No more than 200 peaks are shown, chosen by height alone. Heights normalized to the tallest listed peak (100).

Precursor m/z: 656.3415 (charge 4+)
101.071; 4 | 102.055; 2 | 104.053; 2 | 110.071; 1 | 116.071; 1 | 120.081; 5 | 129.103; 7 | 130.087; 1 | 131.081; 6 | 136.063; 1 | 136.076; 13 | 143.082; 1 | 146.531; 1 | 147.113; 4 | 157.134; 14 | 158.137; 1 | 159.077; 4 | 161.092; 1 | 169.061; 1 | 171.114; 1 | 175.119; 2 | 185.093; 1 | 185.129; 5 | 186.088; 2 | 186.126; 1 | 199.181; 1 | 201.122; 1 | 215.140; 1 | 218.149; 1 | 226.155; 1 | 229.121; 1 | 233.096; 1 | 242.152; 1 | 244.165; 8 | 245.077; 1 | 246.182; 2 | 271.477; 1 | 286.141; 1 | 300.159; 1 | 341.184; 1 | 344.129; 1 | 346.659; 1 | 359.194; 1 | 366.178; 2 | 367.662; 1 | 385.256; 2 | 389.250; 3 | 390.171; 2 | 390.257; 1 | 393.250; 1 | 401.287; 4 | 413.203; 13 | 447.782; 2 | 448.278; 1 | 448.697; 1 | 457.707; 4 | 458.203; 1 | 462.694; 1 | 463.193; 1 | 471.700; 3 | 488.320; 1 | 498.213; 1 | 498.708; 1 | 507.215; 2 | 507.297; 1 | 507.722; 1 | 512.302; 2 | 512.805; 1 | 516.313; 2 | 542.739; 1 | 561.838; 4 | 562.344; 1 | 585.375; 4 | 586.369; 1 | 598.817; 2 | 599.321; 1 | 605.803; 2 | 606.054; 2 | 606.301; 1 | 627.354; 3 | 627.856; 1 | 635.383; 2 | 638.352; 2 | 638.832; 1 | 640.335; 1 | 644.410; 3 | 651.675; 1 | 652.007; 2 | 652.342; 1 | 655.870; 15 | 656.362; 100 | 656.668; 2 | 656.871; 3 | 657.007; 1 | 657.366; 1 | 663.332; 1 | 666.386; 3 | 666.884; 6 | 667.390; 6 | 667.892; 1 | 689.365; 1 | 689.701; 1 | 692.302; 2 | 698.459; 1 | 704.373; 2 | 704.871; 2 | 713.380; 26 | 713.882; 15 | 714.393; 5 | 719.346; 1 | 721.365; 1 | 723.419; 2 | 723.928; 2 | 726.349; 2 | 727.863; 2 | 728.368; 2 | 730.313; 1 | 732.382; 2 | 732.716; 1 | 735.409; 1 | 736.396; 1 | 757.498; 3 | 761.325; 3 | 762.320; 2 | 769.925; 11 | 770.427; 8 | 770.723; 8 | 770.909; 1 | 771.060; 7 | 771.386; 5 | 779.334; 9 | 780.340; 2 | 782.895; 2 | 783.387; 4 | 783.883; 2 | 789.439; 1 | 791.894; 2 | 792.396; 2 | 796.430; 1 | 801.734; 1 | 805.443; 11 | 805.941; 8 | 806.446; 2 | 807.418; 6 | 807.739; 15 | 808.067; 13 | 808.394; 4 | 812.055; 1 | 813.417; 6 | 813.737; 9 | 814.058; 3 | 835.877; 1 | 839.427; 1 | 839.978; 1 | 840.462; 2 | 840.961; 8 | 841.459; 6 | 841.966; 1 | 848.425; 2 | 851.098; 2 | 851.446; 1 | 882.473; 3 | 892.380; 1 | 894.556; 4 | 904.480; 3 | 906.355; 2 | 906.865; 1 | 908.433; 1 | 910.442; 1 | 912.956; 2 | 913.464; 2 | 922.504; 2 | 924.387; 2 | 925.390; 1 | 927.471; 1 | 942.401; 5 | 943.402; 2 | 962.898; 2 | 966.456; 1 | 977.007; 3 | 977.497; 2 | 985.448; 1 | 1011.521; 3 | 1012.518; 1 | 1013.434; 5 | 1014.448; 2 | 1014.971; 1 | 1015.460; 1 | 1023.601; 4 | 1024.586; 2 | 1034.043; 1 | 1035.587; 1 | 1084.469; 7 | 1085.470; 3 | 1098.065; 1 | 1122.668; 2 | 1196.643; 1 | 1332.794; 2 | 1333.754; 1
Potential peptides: {"ALQDEIKEIQEEGKEFEVNFVK": "99%"}
Modifications: none
Matched intensity: 19%
Protein match: Alkyl hydroperoxide reductase/ Thiol specific antioxidant/ Mal allergen (Celly_2819, F0RBI6)
Protein's organism: Cellulophaga lytica
Order not fixed by the main ion series: G13-K14, E17-V18
Fragment assignments: 101.071 Q immonium, 102.055 E immonium, 120.081 F immonium, 129.103 y1-H2O, 130.087 y1-NH3, 147.113 y1, 157.134 a2, 158.137 a2 isotope, 185.129 b2, 246.182 y2, 359.194 y6-H2O++, 393.250 y3, 507.297 y4, 598.817 y10++, 599.321 y10++ isotope, 640.335 b11-H2O++, 651.675 y16+++, 652.007 y16+++ isotope, 652.342 y16+++ 2nd isotope, 663.332 y11++, 689.365 y17+++, 689.701 y17+++ isotope, 719.346 y12-NH3++, 727.863 y12++, 728.368 y12++ isotope, 732.382 y18+++, 732.716 y18+++ isotope, 735.409 y6, 770.723 y19+++, 771.060 y19+++ isotope, 782.895 y13-H2O++, 783.387 y13-NH3++, 783.883 y13-NH3++ isotope, 791.894 y13++, 792.396 y13++ isotope, 813.417 y20+++, 839.427 y14-H2O++, 848.425 y14++, 851.098 y21+++, 882.473 y7, 910.442 b8-NH3, 912.956 y15++, 913.464 y15++ isotope, 927.471 b8, 977.007 y16++, 1011.521 y8, 1012.518 y8 isotope, 1098.065 y18++, 1196.643 y10
Looks chimeric with: VEHPDNSYAALDGMVEHIKDILR (4+), giving 175.119 y1, 229.121 b2, 366.178 b3, 401.287 y3, 516.313 y4, 644.410 y5, 692.302 b6, 757.498 y6, 779.334 b7, 894.556 y7, 942.401 b8, 1013.434 b9, 1023.601 y8, 1084.469 b10, 1122.668 y9

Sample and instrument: Organisms in this study: Cellulophaga lytica and Pseudosulfitobacter pseudonitzschiae. Conditions of this sample: material: cells from agar colonies; medium: RMAR agar (1.2% agar). Enzyme used for proteolysis: trypsin. Precursors were fragmented using HCD; instrument: Orbitrap Exploris 480.